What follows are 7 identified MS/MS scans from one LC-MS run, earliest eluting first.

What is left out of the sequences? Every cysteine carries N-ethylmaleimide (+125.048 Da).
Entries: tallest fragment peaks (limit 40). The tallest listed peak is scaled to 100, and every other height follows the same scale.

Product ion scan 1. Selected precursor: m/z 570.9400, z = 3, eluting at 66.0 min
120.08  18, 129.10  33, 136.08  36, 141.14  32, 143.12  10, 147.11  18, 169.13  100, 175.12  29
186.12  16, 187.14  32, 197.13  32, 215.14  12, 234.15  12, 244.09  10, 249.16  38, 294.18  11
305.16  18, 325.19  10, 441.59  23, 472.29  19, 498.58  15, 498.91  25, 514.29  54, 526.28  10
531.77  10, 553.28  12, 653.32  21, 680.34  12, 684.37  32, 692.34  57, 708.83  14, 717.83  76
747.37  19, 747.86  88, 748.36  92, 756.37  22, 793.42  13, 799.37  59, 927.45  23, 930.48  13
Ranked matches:
#1 IYEQDDRGPTQNFK [90%]
Mass error: -1.6 ppm | Backbone bonds with an ion: 6 of 13 | Source protein: Dynactin subunit 1 (DCTN1-p150, P13496) | Residues: 908-921
Fragment matches:
120.08  18 (imm. F), 129.10  33 (y_1-H2O+), 136.08  36 (imm. Y), 141.14  32 (none), 143.12  10 (none), 147.11  18 (y_1+), 169.13  100 (none), 175.12  29 (none)
186.12  16 (none), 187.14  32 (none), 197.13  32 (none), 215.14  12 (none), 234.15  12 (none), 244.09  10 (none), 249.16  38 (a_2+), 294.18  11 (y_2+)
305.16  18 (none), 325.19  10 (none), 441.59  23 (none), 472.29  19 (none), 498.58  15 (none), 498.91  25 (none), 514.29  54 (none), 526.28  10 (none)
531.77  10 (y_9++), 553.28  12 (none), 653.32  21 (y_11++), 680.34  12 (none), 684.37  32 (none), 692.34  57 (none), 708.83  14 (y_12-H2O++), 717.83  76 (y_12++)
747.37  19 (none), 747.86  88 (none), 748.36  92 (none), 756.37  22 (none), 793.42  13 (none), 799.37  59 (y_13++), 927.45  23 (none), 930.48  13 (y_8-NH3+)

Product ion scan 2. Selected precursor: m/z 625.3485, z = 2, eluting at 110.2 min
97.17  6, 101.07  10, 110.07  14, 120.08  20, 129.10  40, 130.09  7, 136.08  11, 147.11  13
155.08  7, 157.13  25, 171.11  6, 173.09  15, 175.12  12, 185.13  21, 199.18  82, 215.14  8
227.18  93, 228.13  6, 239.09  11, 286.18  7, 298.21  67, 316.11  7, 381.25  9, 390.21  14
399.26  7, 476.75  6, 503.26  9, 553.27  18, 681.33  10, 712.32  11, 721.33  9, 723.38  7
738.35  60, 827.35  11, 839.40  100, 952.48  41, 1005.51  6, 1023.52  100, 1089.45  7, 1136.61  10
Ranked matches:
#1 ILALTGQYGTGR [99%]
Mass error: -0.2 ppm | Backbone bonds with an ion: 9 of 11 | Source protein: Calcium-transporting ATPase sarcoplasmic/endoplasmic reticulum type (SERCA, P22700) | Residues: 545-556
Fragment matches:
97.17  6 (none), 101.07  10 (imm. Q), 110.07  14 (none), 120.08  20 (none), 129.10  40 (none), 130.09  7 (none), 136.08  11 (imm. Y), 147.11  13 (none)
155.08  7 (none), 157.13  25 (LA-CO internal), 171.11  6 (none), 173.09  15 (none), 175.12  12 (y_1+), 185.13  21 (LA internal), 199.18  82 (a_2+), 215.14  8 (LT internal)
227.18  93 (b_2+), 228.13  6 (none), 239.09  11 (none), 286.18  7 (ALT internal), 298.21  67 (b_3+), 316.11  7 (none), 381.25  9 (none), 390.21  14 (y_4+)
399.26  7 (LALT internal), 476.75  6 (y_9++), 503.26  9 (y_10-H2O++), 553.27  18 (y_5+), 681.33  10 (y_6+), 712.32  11 (none), 721.33  9 (y_7-NH3+), 723.38  7 (none)
738.35  60 (y_7+), 827.35  11 (none), 839.40  100 (y_8+), 952.48  41 (y_9+), 1005.51  6 (y_10-H2O+), 1023.52  100 (y_10+), 1089.45  7 (none), 1136.61  10 (y_11+)

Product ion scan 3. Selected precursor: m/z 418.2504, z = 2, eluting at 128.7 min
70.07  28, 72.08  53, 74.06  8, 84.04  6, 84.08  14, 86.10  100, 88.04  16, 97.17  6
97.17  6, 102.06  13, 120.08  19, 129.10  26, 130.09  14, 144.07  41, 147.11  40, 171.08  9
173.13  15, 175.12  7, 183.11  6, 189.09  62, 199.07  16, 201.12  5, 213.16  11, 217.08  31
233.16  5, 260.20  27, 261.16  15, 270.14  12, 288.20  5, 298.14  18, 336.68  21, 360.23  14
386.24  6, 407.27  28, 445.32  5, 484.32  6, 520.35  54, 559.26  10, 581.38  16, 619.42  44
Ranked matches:
#1 DTVLFLK [99%]
Mass error: +1.4 ppm | Backbone bonds with an ion: 5 of 6 | Source protein: Serine/threonine-protein phosphatase 4 regulatory subunit 3 (flfl, Q9VFS5) | Residues: 334-340
Fragment matches:
70.07  28 (none), 72.08  53 (imm. V), 74.06  8 (imm. T), 84.04  6 (none), 84.08  14 (imm. K-NH3), 86.10  100 (imm. L/I), 88.04  16 (a_1+), 97.17  6 (none)
97.17  6 (none), 102.06  13 (none), 120.08  19 (imm. F), 129.10  26 (y_1-H2O+), 130.09  14 (y_1-NH3+), 144.07  41 (none), 147.11  40 (y_1+), 171.08  9 (none)
173.13  15 (TV-CO internal), 175.12  7 (none), 183.11  6 (TV-H2O internal), 189.09  62 (a_2+), 199.07  16 (b_2-H2O+), 201.12  5 (TV internal), 213.16  11 (VL internal), 217.08  31 (b_2+)
233.16  5 (LF-CO internal), 260.20  27 (y_2+), 261.16  15 (LF internal), 270.14  12 (none), 288.20  5 (none), 298.14  18 (b_3-H2O+), 336.68  21 (none), 360.23  14 (VLF internal)
386.24  6 (none), 407.27  28 (y_3+), 445.32  5 (none), 484.32  6 (none), 520.35  54 (y_4+), 559.26  10 (none), 581.38  16 (none), 619.42  44 (y_5+)

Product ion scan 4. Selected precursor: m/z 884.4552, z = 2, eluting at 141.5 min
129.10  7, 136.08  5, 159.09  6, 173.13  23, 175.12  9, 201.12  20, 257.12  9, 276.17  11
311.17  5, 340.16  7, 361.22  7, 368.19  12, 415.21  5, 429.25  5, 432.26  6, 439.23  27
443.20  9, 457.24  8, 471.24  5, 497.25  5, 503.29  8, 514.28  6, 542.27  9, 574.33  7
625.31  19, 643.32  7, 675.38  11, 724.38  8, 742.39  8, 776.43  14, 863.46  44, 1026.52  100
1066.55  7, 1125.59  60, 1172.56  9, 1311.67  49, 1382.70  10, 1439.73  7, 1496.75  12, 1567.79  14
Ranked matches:
#1 TVAGGAWVYSTTAAASVR [99%]
Mass error: +0.4 ppm | Backbone bonds with an ion: 15 of 17 | Source protein: Large ribosomal subunit protein eL43 (RpL37A, Q9VMU4) | Residues: 63-80
Fragment matches:
129.10  7 (none), 136.08  5 (imm. Y), 159.09  6 (imm. W), 173.13  23 (a_2+), 175.12  9 (y_1+), 201.12  20 (b_2+), 257.12  9 (AGGA internal), 276.17  11 (none)
311.17  5 (b_4-H2O+), 340.16  7 (none), 361.22  7 (y_3+), 368.19  12 (b_5-H2O+), 415.21  5 (none), 429.25  5 (a_6+), 432.26  6 (y_4+), 439.23  27 (b_6-H2O+)
443.20  9 (none), 457.24  8 (b_6+), 471.24  5 (none), 497.25  5 (none), 503.29  8 (y_5+), 514.28  6 (none), 542.27  9 (none), 574.33  7 (y_6+)
625.31  19 (b_7-H2O+), 643.32  7 (b_7+), 675.38  11 (y_7+), 724.38  8 (b_8-H2O+), 742.39  8 (b_8+), 776.43  14 (y_8+), 863.46  44 (y_9+), 1026.52  100 (y_10+)
1066.55  7 (none), 1125.59  60 (y_11+), 1172.56  9 (none), 1311.67  49 (y_12+), 1382.70  10 (y_13+), 1439.73  7 (y_14+), 1496.75  12 (y_15+), 1567.79  14 (y_16+)

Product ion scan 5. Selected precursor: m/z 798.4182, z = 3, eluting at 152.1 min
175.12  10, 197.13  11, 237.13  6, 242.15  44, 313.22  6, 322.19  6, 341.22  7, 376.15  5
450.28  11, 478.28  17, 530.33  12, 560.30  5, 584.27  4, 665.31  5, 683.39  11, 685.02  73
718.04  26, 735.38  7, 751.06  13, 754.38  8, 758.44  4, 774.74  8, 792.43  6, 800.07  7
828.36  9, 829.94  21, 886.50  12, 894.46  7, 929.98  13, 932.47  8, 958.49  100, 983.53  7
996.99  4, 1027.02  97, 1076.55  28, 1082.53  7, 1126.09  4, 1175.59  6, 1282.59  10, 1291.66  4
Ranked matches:
#1 AAVVHGAELRDVSSDQLDEILR [99%]
Mass error: -0.8 ppm | Backbone bonds with an ion: 15 of 21
Fragment matches:
175.12  10 (y_1+), 197.13  11 (none), 237.13  6 (VH internal), 242.15  44 (b_3+), 313.22  6 (a_4+), 322.19  6 (none), 341.22  7 (b_4+), 376.15  5 (none)
450.28  11 (a_5+), 478.28  17 (b_5+), 530.33  12 (y_4+), 560.30  5 (b_11++), 584.27  4 (none), 665.31  5 (none), 683.39  11 (none), 685.02  73 (none)
718.04  26 (y_19+++), 735.38  7 (b_8+), 751.06  13 (y_20+++), 754.38  8 (b_15++), 758.44  4 (y_6+), 774.74  8 (y_21+++), 792.43  6 (none), 800.07  7 (none)
828.36  9 (none), 829.94  21 (y_14++), 886.50  12 (y_7+), 894.46  7 (y_15++), 929.98  13 (y_16++), 932.47  8 (b_18++), 958.49  100 (y_17++), 983.53  7 (none)
996.99  4 (b_19++), 1027.02  97 (y_18++), 1076.55  28 (y_19++), 1082.53  7 (none), 1126.09  4 (y_20++), 1175.59  6 (y_10+), 1282.59  10 (none), 1291.66  4 (none)

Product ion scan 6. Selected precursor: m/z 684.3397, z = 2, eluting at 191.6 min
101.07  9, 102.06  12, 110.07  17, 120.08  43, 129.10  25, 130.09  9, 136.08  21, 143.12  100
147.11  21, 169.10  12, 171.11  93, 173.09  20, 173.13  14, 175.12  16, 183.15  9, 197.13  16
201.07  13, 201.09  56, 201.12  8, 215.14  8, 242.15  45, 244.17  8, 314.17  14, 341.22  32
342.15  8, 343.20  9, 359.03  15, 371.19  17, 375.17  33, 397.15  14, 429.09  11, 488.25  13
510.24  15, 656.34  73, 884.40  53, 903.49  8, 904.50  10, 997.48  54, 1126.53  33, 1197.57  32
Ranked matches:
#1 GLAELCPAICK [99%]
Mass error: +1.7 ppm | Backbone bonds with an ion: 8 of 10 | Source protein: Rabconnectin-3B, isoform A (Rbcn-3B, Q9W543) | Residues: 1387-1397
Fragment matches:
101.07  9 (none), 102.06  12 (imm. E), 110.07  17 (none), 120.08  43 (none), 129.10  25 (y_1-H2O+), 130.09  9 (y_1-NH3+), 136.08  21 (none), 143.12  100 (a_2+)
147.11  21 (y_1+), 169.10  12 (PA internal), 171.11  93 (b_2+), 173.09  20 (AE-CO internal), 173.13  14 (none), 175.12  16 (none), 183.15  9 (none), 197.13  16 (none)
201.07  13 (none), 201.09  56 (AE internal), 201.12  8 (none), 215.14  8 (none), 242.15  45 (b_3+), 244.17  8 (none), 314.17  14 (LAE internal), 341.22  32 (none)
342.15  8 (LC internal), 343.20  9 (a_4+), 359.03  15 (none), 371.19  17 (b_4+), 375.17  33 (y_2+), 397.15  14 (CPA internal), 429.09  11 (none), 488.25  13 (y_3+)
510.24  15 (LCPA internal), 656.34  73 (y_5+), 884.40  53 (y_6+), 903.49  8 (none), 904.50  10 (none), 997.48  54 (y_7+), 1126.53  33 (y_8+), 1197.57  32 (y_9+)

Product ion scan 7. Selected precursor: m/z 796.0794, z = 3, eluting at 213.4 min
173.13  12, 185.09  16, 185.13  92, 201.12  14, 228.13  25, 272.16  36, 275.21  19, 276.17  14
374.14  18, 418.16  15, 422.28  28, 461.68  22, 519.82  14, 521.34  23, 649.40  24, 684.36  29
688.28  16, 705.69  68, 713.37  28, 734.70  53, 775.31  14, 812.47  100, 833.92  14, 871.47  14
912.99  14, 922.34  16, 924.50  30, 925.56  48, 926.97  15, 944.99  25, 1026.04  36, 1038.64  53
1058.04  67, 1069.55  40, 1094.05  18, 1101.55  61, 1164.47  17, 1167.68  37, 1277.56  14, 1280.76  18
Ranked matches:
#1 AISPEM[Oxidation]WQM[Oxidation]LELIYQVFKK [99%]
Mass error: +2.1 ppm | Backbone bonds with an ion: 13 of 18 | Source protein: GH01576p (msk, Q86NK4) | Residues: 665-683
Fragment matches:
173.13  12 (IS-CO internal), 185.09  16 (SP internal), 185.13  92 (b_2+), 201.12  14 (IS internal), 228.13  25 (QV internal), 272.16  36 (b_3+), 275.21  19 (y_2+), 276.17  14 (FK internal)
374.14  18 (PEM[Oxidation] internal), 418.16  15 (none), 422.28  28 (y_3+), 461.68  22 (none), 519.82  14 (y_8++), 521.34  23 (y_4+), 649.40  24 (y_5+), 684.36  29 (none)
688.28  16 (PEM[Oxidation]WQ internal), 705.69  68 (y_16+++), 713.37  28 (none), 734.70  53 (y_17+++), 775.31  14 (none), 812.47  100 (y_6+), 833.92  14 (none), 871.47  14 (y_13++)
912.99  14 (y_14-CH4SO++), 922.34  16 (none), 924.50  30 (none), 925.56  48 (y_7+), 926.97  15 (none), 944.99  25 (y_14++), 1026.04  36 (y_16-CH4SO++), 1038.64  53 (y_8+)
1058.04  67 (y_16++), 1069.55  40 (y_17-CH4SO++), 1094.05  18 (none), 1101.55  61 (y_17++), 1164.47  17 (none), 1167.68  37 (y_9+), 1277.56  14 (none), 1280.76  18 (y_10+)

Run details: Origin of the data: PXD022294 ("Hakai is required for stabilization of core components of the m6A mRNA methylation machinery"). The specimen is from Drosophila melanogaster. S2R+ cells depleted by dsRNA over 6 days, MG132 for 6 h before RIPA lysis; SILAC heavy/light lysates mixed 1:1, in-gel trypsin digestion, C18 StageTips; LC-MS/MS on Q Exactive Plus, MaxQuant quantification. The protein sample was treated with trypsin for digestion. Note that the data were acquired on Q Exactive Plus with HCD fragmentation.